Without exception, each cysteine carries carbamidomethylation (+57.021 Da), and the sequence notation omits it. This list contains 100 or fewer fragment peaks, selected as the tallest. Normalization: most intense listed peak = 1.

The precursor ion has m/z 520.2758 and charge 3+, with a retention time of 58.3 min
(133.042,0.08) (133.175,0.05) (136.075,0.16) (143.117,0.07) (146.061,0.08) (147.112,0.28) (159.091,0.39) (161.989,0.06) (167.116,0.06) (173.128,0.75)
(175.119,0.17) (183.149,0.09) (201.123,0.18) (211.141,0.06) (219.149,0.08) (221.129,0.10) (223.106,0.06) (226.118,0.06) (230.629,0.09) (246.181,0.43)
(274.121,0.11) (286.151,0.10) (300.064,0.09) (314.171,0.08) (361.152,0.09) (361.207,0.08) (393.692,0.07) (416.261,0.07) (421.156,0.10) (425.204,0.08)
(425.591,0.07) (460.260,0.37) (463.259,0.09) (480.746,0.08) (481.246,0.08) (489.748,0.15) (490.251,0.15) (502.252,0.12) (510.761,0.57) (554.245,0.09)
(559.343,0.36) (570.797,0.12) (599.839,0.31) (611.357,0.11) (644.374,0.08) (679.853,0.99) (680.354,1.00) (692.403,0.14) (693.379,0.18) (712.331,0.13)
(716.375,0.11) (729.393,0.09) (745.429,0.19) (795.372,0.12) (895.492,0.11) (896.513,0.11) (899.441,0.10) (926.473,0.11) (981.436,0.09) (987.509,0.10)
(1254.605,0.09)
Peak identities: 680.35 is y12^2 isotope, 679.85 is y12^2, 173.13 is a2, 599.84 is y11^2, 201.12 is b2, 175.12 is y1, 895.49 is y9, 361.15 is b3, 230.63 is y4^2, 314.17 is y6-NH3^2, 644.37 is y6, 133.04 is Imm-C(cam), 226.12 is internal GPA
Candidate: SLCFRPGPALPSTR, 90%
Modified residues: only the fixed ones
Chemical formula: C68H111N21O19S
Theoretical neutral mass: 1557.8086 Da
Precursor mass error: -1.9 ppm
Share of listed intensity explained: 38%
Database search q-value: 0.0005
Measured neutral mass: 1557.806 Da
Residues the ladder does not order: S1-L2, F4-R5, P6-P8, A9-L10, P11-T13

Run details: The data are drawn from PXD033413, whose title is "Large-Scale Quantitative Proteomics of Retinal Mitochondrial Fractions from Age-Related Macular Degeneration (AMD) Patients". Species: Homo sapiens. Sample details: material: retinal pigment epithelium, organelle-enriched fraction; clinical group: no AMD (Minnesota Grading System stage 1). Digest: trypsin. The spectra were recorded on Orbitrap Fusion Lumos.